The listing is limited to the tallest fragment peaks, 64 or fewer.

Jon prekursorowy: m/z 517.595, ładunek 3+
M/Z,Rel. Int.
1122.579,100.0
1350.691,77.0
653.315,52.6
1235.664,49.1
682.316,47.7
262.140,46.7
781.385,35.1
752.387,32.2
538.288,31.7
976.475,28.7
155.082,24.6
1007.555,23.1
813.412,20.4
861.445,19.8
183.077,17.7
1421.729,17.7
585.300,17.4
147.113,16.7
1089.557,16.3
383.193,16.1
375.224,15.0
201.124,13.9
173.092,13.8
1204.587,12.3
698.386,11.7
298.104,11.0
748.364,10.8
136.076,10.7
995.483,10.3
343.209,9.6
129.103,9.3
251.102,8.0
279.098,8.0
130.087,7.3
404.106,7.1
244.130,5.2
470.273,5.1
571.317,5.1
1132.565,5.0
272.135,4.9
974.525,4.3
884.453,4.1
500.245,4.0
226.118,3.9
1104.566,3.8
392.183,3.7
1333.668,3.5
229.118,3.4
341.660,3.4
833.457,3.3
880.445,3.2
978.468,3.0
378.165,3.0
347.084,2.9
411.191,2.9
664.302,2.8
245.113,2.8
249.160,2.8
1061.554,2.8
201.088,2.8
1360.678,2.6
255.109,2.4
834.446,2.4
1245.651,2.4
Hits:
1) EADIDRVVDYIDK - high
Chemical formula: C67H107N17O25
Monoisotopic mass: 1549.7624 Da
Share of listed intensity explained: 74%
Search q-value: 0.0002
Observed mass: 1549.763 Da
Labelled peaks:
1122.579 → y9
1350.691 → y11
653.315 → y5
1235.664 → y10
682.316 → b6-H2O
262.140 → y2
781.385 → b7-H2O
752.387 → y6
538.288 → y4
1007.555 → y8
183.077 → b2-H2O
1421.729 → y12
147.113 → y1
375.224 → y3
201.124 → DI-CO internal
173.092 → a2
298.104 → b3-H2O
136.076 → imm. Y
995.483 → b9-H2O
129.103 → y1-H2O
251.102 → DY-CO internal
279.098 → DY internal
130.087 → y1-NH3
244.130 → y2-H2O
470.273 → DRVV internal
272.135 → DR internal
500.245 → DIDR internal
1104.566 → y9-H2O
392.183 → DYI internal
1333.668 → y11-NH3
229.118 → DI internal
341.660 → b6-H2O++
378.165 → VDY internal
411.191 → b4-H2O
245.113 → y2-NH3
201.088 → b2

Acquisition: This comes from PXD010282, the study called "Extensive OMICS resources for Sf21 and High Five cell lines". Species listed for the study: Spodoptera frugiperda and Trichoplusia ni. Conditions of this sample: strain: High Five; material: cells; extract: tryptic peptides, high pH reversed-phase prefractionated; method: MaxQuant Andromeda peak list, HCD FTMS. The peptides result from digestion with trypsin. The peak lists were processed by MaxQuant, which moves fragments of known charge to their 1+ m/z.